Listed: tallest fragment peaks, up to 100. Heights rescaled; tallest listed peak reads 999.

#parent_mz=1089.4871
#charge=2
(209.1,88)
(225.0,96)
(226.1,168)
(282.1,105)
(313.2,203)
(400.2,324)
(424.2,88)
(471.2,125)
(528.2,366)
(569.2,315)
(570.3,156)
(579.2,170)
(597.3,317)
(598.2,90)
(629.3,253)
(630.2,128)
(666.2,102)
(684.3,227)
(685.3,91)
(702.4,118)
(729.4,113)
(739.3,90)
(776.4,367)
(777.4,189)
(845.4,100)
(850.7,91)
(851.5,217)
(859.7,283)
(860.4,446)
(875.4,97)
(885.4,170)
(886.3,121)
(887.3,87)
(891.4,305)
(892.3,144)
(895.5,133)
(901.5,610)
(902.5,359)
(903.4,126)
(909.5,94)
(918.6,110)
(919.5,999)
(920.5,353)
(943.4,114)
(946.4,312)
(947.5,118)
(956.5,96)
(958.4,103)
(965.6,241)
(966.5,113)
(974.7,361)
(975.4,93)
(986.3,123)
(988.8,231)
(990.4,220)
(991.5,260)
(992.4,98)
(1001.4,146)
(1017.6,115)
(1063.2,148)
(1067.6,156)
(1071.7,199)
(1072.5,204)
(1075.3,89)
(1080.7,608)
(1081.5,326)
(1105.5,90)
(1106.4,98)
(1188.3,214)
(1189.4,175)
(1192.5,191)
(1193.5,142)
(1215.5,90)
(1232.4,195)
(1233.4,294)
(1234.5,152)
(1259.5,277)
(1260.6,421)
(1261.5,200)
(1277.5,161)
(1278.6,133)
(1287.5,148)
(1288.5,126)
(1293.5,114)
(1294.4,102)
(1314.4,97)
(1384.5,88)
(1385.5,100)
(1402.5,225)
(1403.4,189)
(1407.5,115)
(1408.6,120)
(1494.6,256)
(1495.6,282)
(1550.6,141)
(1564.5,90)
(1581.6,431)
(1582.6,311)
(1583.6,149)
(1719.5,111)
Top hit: TEGTAHSSNTSDVDFTGASSAK[Label:13C(6)15N(2)] (confidence 99%)
Calculated monoisotopic mass: 2176.9600 Da
Share of listed intensity explained: 50%
Backbone bonds with an ion: 18 of 21
Protein: Metal-response element-binding transcription factor 2 (MTF2, Q9Y483)
Protein positions: 442-463
Precursor neutral mass: 2176.960 Da
Residues whose order the peaks leave open: T1-E2, A5-H6, A21-K22
Assignments: y2-NH3 209.1, y2 226.1, y3 313.2, y4 400.2, y5 471.2, y6 528.2, a6 569.2, b6-H2O 579.2, b6 597.3, b6 iso1 598.2, y7 629.3, y7 iso1 630.2, b7-H2O 666.2, b7 684.3, b7 iso1 685.3, y8 776.4, y8 iso1 777.4, b9 885.4, b9 iso1 886.3, y9 891.4, y9 iso1 892.3, y18++ 895.5, y19++ 946.4, a10 958.4, y20++ 974.7, b10 986.3, y10 990.4, prec-H2O++ 1080.7, y11 1105.5, b12 1188.3, b12 iso1 1189.4, y12 1192.5, y12 iso1 1193.5, a13 1259.5, b13 1287.5, b13 iso1 1288.5, y13 1293.5, y13 iso1 1294.4, b14-H2O 1384.5, b14-NH3 1385.5, b14 1402.5, b14 iso1 1403.4, y14 1407.5, y14 iso1 1408.6, y15 1494.6, y15 iso1 1495.6, y16 1581.6, y16 iso1 1582.6

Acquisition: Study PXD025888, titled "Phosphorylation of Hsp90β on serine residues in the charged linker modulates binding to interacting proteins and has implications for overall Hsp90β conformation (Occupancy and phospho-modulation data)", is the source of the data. Sample species: Homo sapiens. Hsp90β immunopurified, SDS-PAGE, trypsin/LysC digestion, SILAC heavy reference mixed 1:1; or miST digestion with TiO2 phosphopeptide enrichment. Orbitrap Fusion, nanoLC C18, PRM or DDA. Note that the instrument was Orbitrap Fusion. Fragment m/z values are accurate only to about 0.5.